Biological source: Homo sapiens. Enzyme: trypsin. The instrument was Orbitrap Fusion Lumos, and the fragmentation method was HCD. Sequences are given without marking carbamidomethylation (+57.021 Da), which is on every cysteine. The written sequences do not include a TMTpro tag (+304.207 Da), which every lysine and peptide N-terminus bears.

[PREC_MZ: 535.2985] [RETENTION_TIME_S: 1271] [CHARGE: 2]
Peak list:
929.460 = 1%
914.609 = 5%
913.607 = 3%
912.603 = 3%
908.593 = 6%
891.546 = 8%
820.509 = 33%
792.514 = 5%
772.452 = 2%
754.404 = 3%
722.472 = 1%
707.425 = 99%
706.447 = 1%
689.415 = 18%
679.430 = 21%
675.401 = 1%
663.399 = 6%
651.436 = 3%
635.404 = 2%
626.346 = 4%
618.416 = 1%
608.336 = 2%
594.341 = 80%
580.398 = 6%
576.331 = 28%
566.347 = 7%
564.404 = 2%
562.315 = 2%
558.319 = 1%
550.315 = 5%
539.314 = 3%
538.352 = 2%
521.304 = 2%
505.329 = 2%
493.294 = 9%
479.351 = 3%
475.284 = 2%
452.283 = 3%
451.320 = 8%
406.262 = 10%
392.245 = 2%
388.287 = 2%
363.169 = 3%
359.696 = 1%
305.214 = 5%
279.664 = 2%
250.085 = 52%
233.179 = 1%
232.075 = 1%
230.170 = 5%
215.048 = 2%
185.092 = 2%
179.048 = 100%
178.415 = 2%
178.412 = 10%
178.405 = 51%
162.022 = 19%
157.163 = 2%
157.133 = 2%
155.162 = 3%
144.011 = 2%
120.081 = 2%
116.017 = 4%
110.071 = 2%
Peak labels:
179.048 y1
250.085 y2
363.169 y3
406.262 b1
493.294 b2
594.341 b3
707.425 b4
820.509 b5
891.546 b6
232.075 y2-H2O
475.284 b2-H2O
576.331 b3-H2O
689.415 b4-H2O
566.347 a3
679.430 a4
792.514 a5
305.214 intact tag
Putative peptide: TSTILAC [secure]
Elemental formula: C39[13C]7H81N9[15N]2O15S
Theoretical neutral mass: 1068.5810 Da
Precursor error: +1.4 ppm
Intensity explained: 70%
Bond coverage: 6 of 6
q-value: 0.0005
Protein: Replication factor C subunit 5 (RFC5, P40937)
Residues the ladder does not order: none